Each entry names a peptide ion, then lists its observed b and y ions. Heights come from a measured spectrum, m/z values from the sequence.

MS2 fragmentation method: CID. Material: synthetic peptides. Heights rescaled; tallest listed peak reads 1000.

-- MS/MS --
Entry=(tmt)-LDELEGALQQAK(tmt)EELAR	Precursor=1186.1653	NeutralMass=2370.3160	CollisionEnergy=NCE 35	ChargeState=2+
m/z | Abund | assignment
343.254 | 20 | b1
359.240 | 50 | y3
458.281 | 360 | b2
488.283 | 100 | y4
587.324 | 280 | b3
617.325 | 40 | y5
700.408 | 230 | b4
707.914 | 70 | y10²⁺
743.433 | 40 | y11²⁺
771.944 | 30 | y12²⁺
829.450 | 400 | b5
836.465 | 70 | y13²⁺
878.006 | 10 | b12²⁺
886.472 | 130 | b6
893.007 | 30 | y14²⁺
942.528 | 20 | b13²⁺
957.509 | 1000 | b7
974.583 | 150 | y6
1007.049 | 160 | b14²⁺
1015.042 | 150 | y16²⁺
1045.620 | 230 | y7
1063.591 | 140 | b15²⁺
1070.593 | 190 | b8
1099.109 | 320 | b16²⁺
1173.679 | 80 | y8
1198.652 | 100 | b9
1301.737 | 140 | y9
1326.710 | 50 | b10
1397.747 | 60 | b11
1414.822 | 210 | y10
1485.859 | 60 | y11
1542.880 | 590 | y12
1671.923 | 190 | y13
1755.005 | 40 | b12
1785.007 | 90 | y14
1884.048 | 70 | b13
1914.049 | 110 | y15

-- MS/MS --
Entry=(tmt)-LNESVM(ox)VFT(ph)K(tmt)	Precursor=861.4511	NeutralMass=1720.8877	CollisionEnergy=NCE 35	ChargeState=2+
m/z | Abund | assignment
343.254 | 70 | b1
376.276 | 510 | y1
457.297 | 40 | b2
475.735 | 20 | y5²⁺
586.340 | 120 | b3
633.306 | 50 | y8²⁺
673.372 | 260 | b4
690.328 | 60 | y9²⁺
704.358 | 60 | y3
772.440 | 190 | b5
803.427 | 1000 | y4
919.476 | 50 | b6
950.462 | 30 | y5
1018.544 | 60 | b7
1049.530 | 40 | y6
1136.562 | 110 | y7
1165.612 | 40 | b8
1265.605 | 30 | y8
1346.626 | 90 | b9
1379.648 | 20 | y9

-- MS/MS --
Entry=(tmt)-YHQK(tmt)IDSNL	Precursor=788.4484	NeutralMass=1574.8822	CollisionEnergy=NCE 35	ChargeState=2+
m/z | Abund | assignment
393.234 | 90 | b1
508.308 | 100 | b4²⁺
530.292 | 70 | b2
564.850 | 160 | b5²⁺
592.335 | 40 | y8²⁺
622.364 | 1000 | b6²⁺
658.351 | 80 | b3
665.880 | 90 | b7²⁺
722.901 | 540 | b8²⁺
918.546 | 70 | y6
1015.609 | 10 | b4
1046.604 | 60 | y7
1183.663 | 110 | y8

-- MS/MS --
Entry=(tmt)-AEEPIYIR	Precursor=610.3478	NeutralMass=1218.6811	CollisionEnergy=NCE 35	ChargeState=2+
m/z | Abund | assignment
175.119 | 60 | y1
288.203 | 30 | y2
301.207 | 120 | b1
430.250 | 390 | b2
451.266 | 50 | y3
559.292 | 960 | b3
564.350 | 20 | y4
656.345 | 80 | b4
661.403 | 1000 | y5
769.429 | 650 | b5
790.446 | 300 | y6
919.488 | 170 | y7
932.493 | 590 | b6
1045.577 | 350 | b7

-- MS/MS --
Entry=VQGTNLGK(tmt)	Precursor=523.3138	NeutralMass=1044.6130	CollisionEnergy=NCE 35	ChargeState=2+
m/z | Abund | assignment
228.134 | 170 | b2
285.156 | 40 | b3
330.716 | 10 | y4²⁺
376.276 | 170 | y1
381.240 | 10 | y5²⁺
386.203 | 100 | b4
409.750 | 60 | y6²⁺
433.297 | 1000 | y2
473.780 | 110 | y7²⁺
500.246 | 140 | b5
546.381 | 210 | y3
613.330 | 280 | b6
660.424 | 190 | y4
670.352 | 30 | b7
761.472 | 80 | y5
818.493 | 540 | y6

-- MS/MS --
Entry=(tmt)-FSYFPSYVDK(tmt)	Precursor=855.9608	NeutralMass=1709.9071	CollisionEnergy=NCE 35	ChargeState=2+
m/z | Abund | assignment
376.276 | 580 | y1
377.239 | 190 | b1
464.271 | 170 | b2
491.303 | 110 | y2
590.371 | 80 | y3
627.334 | 420 | b3
753.434 | 70 | y4
774.402 | 710 | b4
840.466 | 90 | y5
871.455 | 20 | b5
937.519 | 1000 | y6
958.487 | 50 | b6
1084.588 | 300 | y7
1121.551 | 60 | b7
1220.619 | 70 | b8
1247.651 | 100 | y8
1334.683 | 190 | y9
1335.646 | 530 | b9

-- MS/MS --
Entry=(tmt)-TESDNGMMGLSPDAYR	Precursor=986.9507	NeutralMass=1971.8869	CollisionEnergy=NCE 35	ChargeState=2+
m/z | Abund | assignment
331.218 | 50 | b1
338.182 | 10 | y2
409.219 | 380 | y3
460.260 | 140 | b2
547.292 | 100 | b3
570.762 | 60 | y10²⁺
621.299 | 110 | y5
662.319 | 880 | b4
708.331 | 150 | y6
713.808 | 10 | y13²⁺
757.324 | 20 | y14²⁺
776.362 | 100 | b5
821.415 | 60 | y7
821.845 | 20 | y15²⁺
833.384 | 80 | b6
878.437 | 150 | y8
964.424 | 290 | b7
1009.477 | 80 | y9
1095.465 | 100 | b8
1140.518 | 50 | y10
1152.486 | 110 | b9
1197.539 | 90 | y11
1265.570 | 170 | b10
1311.582 | 1000 | y12
1352.602 | 90 | b11
1426.609 | 80 | y13
1449.655 | 10 | b12
1513.641 | 120 | y14
1564.682 | 300 | b13
1635.719 | 20 | b14
1642.684 | 50 | y15
1798.782 | 70 | b15

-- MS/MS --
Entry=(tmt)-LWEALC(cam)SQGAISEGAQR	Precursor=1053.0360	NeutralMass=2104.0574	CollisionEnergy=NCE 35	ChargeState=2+
m/z | Abund | assignment
303.178 | 10 | y2
343.254 | 320 | b1
374.215 | 20 | y3
431.236 | 470 | y4
529.334 | 350 | b2
560.279 | 100 | y5
632.291 | 20 | y12²⁺
647.311 | 570 | y6
658.376 | 1000 | b3
724.352 | 10 | y14²⁺
729.413 | 930 | b4
760.395 | 320 | y7
831.432 | 210 | y8
842.497 | 780 | b5
881.912 | 30 | y16²⁺
888.453 | 590 | y9
1002.528 | 580 | b6
1016.512 | 210 | y10
1089.560 | 190 | b7
1103.544 | 650 | y11
1217.619 | 300 | b8
1263.575 | 930 | y12
1274.640 | 230 | b9
1345.677 | 520 | b10
1376.659 | 590 | y13
1447.696 | 830 | y14
1458.761 | 480 | b11
1545.793 | 100 | b12
1576.738 | 440 | y15
1674.836 | 160 | b13
1731.857 | 10 | b14
1762.818 | 550 | y16
1802.894 | 50 | b15
1930.953 | 100 | b16

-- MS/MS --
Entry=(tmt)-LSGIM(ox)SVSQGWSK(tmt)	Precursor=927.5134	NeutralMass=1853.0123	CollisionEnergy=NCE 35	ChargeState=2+
m/z | Abund | assignment
376.276 | 500 | y1
463.308 | 1000 | y2
600.392 | 1000 | b4
706.409 | 1000 | y4
834.467 | 500 | y5
921.499 | 500 | y6
1020.568 | 500 | y7
1107.600 | 500 | y8

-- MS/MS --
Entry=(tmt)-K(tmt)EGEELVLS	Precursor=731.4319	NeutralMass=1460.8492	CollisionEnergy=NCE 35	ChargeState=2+
m/z | Abund | assignment
451.771 | 40 | b4²⁺
516.292 | 200 | b5²⁺
572.834 | 380 | b6²⁺
587.428 | 10 | b1
622.369 | 1000 | b7²⁺
678.911 | 620 | b8²⁺
1031.577 | 10 | b5
1144.661 | 20 | b6
1243.730 | 20 | b7

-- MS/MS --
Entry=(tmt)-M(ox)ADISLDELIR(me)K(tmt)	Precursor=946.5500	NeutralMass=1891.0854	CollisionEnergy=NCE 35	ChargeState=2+
m/z | Abund | assignment
376.276 | 140 | y1
377.206 | 40 | b1
448.243 | 10 | b2
546.393 | 100 | y2
563.270 | 270 | b3
565.361 | 40 | y7²⁺
608.877 | 10 | y8²⁺
659.477 | 40 | y3
665.419 | 410 | y9²⁺
676.354 | 70 | b4
722.932 | 30 | y10²⁺
758.451 | 110 | y11²⁺
763.386 | 50 | b5
772.561 | 190 | y4
876.470 | 50 | b6
901.603 | 1000 | y5
991.497 | 540 | b7
1016.630 | 120 | y6
1120.539 | 70 | b8
1129.714 | 60 | y7
1216.746 | 200 | y8
1233.623 | 20 | b9
1329.830 | 610 | y9
1346.708 | 50 | b10
1444.857 | 80 | y10
1515.894 | 100 | y11
1516.824 | 90 | b11

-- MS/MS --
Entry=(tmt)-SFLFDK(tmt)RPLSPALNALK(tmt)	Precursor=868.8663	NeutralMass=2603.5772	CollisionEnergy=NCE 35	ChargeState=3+
m/z | Abund | assignment
317.202 | 10 | b1
376.276 | 110 | y1
464.271 | 40 | b2
489.360 | 40 | y2
560.397 | 20 | y3
577.355 | 40 | b3
578.369 | 20 | y9²⁺
674.440 | 60 | y4
676.908 | 70 | b7²⁺
704.945 | 30 | y11²⁺
724.423 | 20 | b4
725.435 | 20 | b8²⁺
781.977 | 30 | b9²⁺
787.524 | 40 | y5
825.493 | 90 | b10²⁺
839.450 | 570 | b5
858.561 | 20 | y6
883.574 | 1000 | y12²⁺
909.538 | 10 | b12²⁺
941.088 | 20 | y13²⁺
955.614 | 60 | y7
966.080 | 30 | b13²⁺
1014.622 | 50 | y14²⁺
1023.101 | 50 | b14²⁺
1042.646 | 20 | y8
1058.620 | 70 | b15²⁺
1071.164 | 20 | y15²⁺
1115.162 | 100 | b16²⁺
1144.698 | 30 | y16²⁺
1155.730 | 10 | y9
1196.708 | 20 | b6
1252.783 | 60 | y10
1562.946 | 10 | b9